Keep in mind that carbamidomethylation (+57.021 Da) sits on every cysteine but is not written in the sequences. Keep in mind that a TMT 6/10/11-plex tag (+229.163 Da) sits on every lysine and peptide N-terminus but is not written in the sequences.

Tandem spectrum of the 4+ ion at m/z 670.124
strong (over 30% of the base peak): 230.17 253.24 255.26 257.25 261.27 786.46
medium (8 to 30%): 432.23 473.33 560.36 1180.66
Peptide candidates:
  SDSKPETEDSKPESPK (confidence 90%)
Monoisotopic mass: 2676.4629 Da; Explained intensity: 27%; Backbone bonds with an ion: 4 of 15; Species: Mytilus galloprovincialis; Neutral mass: 2676.467 Da; Order not fixed by the main ion series: S1-D2, S3-K11, P12-E13, P15-K16
Fragment ions: whole tag at 230.17, b2 at 432.23, y2 at 473.33, y3 at 560.36, y5 at 786.46

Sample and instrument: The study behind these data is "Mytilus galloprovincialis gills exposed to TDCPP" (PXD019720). Origin (species): Mytilus galloprovincialis. The peptides come from proteins digested with trypsin. Tandem mass spectra were obtained on LTQ Orbitrap Elite.